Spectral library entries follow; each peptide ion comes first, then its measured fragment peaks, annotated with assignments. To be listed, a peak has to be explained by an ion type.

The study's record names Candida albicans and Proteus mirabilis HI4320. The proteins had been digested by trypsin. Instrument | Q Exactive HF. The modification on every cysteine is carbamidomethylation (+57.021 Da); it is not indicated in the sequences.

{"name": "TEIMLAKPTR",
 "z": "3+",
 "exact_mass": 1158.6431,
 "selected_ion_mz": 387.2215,
 "mz": [158.093, 175.119, 203.103, 231.097, 356.193, 373.218, 501.313, 572.353, 685.436, 816.473],
 "i": [0.127, 0.951, 0.778, 0.274, 0.272, 1.000, 0.387, 0.893, 0.723, 0.403],
 "ann": ["y1-NH3", "y1", "a2", "b2", "y3-NH3", "y3", "y4", "y5", "y6", "y7"]}
Confidence: very high, 99%

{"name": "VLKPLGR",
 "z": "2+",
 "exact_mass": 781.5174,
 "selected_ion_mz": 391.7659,
 "mz": [143.118, 157.109, 158.092, 171.113, 175.119, 185.165, 211.144, 213.161, 215.114, 226.155, 232.141, 242.186, 268.167, 328.198, 345.225, 424.266, 425.252, 442.277, 553.346, 570.373, 683.458],
 "i": [0.030, 0.016, 0.039, 0.019, 0.150, 0.190, 0.082, 0.031, 0.041, 0.021, 0.050, 0.065, 0.020, 0.037, 0.054, 0.056, 0.087, 1.000, 0.022, 0.254, 0.067],
 "ann": ["LG-CO internal", "y1-H2O", "y1-NH3", "LG internal", "y1", "a2", "b4-NH3^2+", "b2", "y2-NH3", "KP internal", "y2", "LK internal", "PLG internal", "y3-NH3", "y3", "y4-H2O", "y4-NH3", "y4", "y5-NH3", "y5", "y6"]}
Confidence: very high, 99%

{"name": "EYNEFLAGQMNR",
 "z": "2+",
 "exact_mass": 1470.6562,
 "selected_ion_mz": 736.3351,
 "mz": [120.081, 136.075, 175.119, 226.082, 244.092, 265.117, 275.102, 293.112, 389.146, 407.159, 518.186, 605.281, 676.321, 789.402, 936.468],
 "i": [0.491, 0.851, 0.375, 0.367, 0.428, 0.652, 0.331, 0.192, 0.606, 0.175, 0.206, 0.779, 1.000, 0.712, 0.448],
 "ann": ["immonium F", "immonium Y", "y1", "NE-H2O internal", "NE internal", "a2", "b2-H2O", "b2", "b3-H2O", "b3", "b4-H2O", "y5", "y6", "y7", "y8"]}
Confidence: very high, 99%

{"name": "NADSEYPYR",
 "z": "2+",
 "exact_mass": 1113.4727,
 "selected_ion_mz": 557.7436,
 "mz": [136.076, 158.093, 169.061, 175.119, 186.087, 233.129, 261.124, 284.087, 321.155, 418.209, 435.236, 598.299, 727.348, 814.375, 929.402],
 "i": [0.323, 1.000, 0.369, 0.553, 0.454, 0.240, 0.181, 0.144, 0.209, 0.600, 0.770, 0.888, 0.242, 0.588, 0.545],
 "ann": ["immonium Y", "a2", "b2-NH3", "y1", "b2", "YP-CO internal", "YP internal", "b3-NH3", "y2-NH3", "y3-NH3", "y3", "y4", "y5", "y6", "y7"]}
Confidence: very high, 99%